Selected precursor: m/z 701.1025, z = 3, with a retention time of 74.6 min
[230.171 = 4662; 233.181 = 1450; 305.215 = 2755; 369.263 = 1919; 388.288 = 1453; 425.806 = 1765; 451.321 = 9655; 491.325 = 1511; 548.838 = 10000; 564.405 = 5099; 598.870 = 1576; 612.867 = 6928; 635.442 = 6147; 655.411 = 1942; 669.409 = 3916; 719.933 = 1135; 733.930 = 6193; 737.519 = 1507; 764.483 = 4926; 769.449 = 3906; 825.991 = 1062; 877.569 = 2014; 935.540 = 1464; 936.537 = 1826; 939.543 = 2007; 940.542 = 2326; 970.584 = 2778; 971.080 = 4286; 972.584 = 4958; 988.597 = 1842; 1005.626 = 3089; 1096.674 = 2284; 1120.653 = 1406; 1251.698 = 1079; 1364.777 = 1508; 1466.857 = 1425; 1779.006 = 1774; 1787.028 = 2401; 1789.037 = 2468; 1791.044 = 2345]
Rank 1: (+304.21)-K(+304.21)LMDQLEALK(+304.21), 99%
Calculated monoisotopic mass: 2100.2798 Da
Precursor error: +2.8 ppm
Matched intensity: 67%
Bonds covered: 9 of 9
Protein: Vacuolar protein sorting-associated protein VTA1 homolog (VTA1, Q9NP79)
Organism: Homo sapiens
Neutral mass: 2100.286 Da
Specificity: one end was not made by the enzyme
Order not shown by the fragments: none
Ions assigned:
451.321	y1+
564.405	y2+
635.442	y3+
764.483	y4+
877.569	y5+
1005.626	y6+
1120.653	y7+
1251.698	y8+
1364.777	y9+
737.519	b1+
369.263	b1++
425.806	b2++
491.325	b3++
1096.674	b4+
548.838	b4++
612.867	b5++
669.409	b6++
1466.857	b7+
733.930	b7++
769.449	b8++
825.991	b9++
988.597	y6-NH3+
305.215	cleaved tag

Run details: Sample organism: Homo sapiens. Recorded for this sample: material: cells. Proteolysis: trypsin. Fragmentation method: HCD.